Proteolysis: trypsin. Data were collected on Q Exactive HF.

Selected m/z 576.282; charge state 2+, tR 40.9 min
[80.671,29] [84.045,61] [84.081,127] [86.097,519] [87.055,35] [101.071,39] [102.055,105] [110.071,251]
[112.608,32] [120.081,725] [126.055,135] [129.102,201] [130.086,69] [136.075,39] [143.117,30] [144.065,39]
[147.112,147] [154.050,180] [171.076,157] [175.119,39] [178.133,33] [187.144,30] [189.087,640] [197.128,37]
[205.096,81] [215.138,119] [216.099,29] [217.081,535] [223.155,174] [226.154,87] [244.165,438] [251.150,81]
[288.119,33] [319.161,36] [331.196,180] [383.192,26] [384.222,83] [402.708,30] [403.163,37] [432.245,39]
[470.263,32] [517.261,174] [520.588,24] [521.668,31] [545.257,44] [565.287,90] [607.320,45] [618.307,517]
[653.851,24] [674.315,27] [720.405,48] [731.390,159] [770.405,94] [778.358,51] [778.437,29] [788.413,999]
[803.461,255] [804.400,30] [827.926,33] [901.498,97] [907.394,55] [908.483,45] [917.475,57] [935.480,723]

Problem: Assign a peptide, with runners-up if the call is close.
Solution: SEFGLTDASPK
Probability: 99%

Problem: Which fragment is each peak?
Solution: 84.045 E-H2O immonium | 84.081 K-NH3 immonium | 86.097 L/I immonium | 102.055 E immonium | 120.081 F immonium | 129.102 y1-H2O | 130.086 y1-NH3 | 147.112 y1 | 187.144 int(LT-CO) | 189.087 a2 | 197.128 int(LT-H2O) | 205.096 int(FG) | 215.138 int(LT) | 217.081 b2 | 226.154 y2-H2O | 244.165 y2 | 288.119 int(TDA) | 331.196 y3 | 384.222 y4-H2O | 403.163 b4-H2O | 517.261 y5 | 618.307 y6 | 731.390 y7 | 770.405 y8-H2O | 788.413 y8 | 917.475 y9-H2O | 935.480 y9